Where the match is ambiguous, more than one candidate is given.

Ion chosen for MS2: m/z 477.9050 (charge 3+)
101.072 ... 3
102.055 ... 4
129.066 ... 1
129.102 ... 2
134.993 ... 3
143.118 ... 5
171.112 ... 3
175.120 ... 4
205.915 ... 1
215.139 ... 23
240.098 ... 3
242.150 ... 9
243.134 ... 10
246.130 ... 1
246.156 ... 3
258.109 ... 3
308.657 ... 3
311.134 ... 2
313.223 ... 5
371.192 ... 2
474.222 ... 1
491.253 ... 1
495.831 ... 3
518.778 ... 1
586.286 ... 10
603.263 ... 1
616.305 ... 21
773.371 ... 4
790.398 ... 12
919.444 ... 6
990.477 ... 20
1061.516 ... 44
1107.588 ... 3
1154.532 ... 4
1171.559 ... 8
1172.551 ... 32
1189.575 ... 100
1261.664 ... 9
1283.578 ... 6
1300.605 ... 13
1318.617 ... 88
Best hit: IEQAAEGLEC(+57.02)RR - 0.99
Formula: C57H98N20O21S | Calculated mass: 1430.6936 Da | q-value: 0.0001 | Protein: Alanine racemase, catabolic (dadX, Q8X4I9) | Protein positions: 176-187 | Organism: Escherichia coli | Precursor neutral mass: 1430.693 Da
Annotated peaks:
- 101.072: imm(Q)
- 102.055: imm(E)
- 143.118: internal GL-CO
- 171.112: internal GL
- 175.120: y1
- 215.139: a2
- 240.098: internal EQ-H2O
- 243.134: b2
- 246.130: y3²⁺
- 258.109: internal EQ
- 371.192: b3
- 474.222: y3-NH3
- 491.253: y3
- 586.286: y10-H2O²⁺
- 603.263: y4-NH3
- 773.371: y6-NH3
- 790.398: y6
- 919.444: y7
- 990.477: y8
- 1061.516: y9
- 1171.559: y10-H2O
- 1172.551: y10-NH3
- 1189.575: y10
- 1300.605: y11-H2O
- 1318.617: y11

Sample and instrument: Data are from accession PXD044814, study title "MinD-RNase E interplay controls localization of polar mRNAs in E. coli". Organism(s): Escherichia coli. The sample: strain: chi1488 (minicell-producing); material: minicells (cell poles); extract: anti-GFP pull-down of MS2-GFP-bound RNA, on-bead tryptic digest. Protease for the digest: trypsin. Measurements were performed with Q Exactive Plus as the instrument. Multiply charged fragments may be listed at their singly charged m/z, since the data were charge-deconvoluted.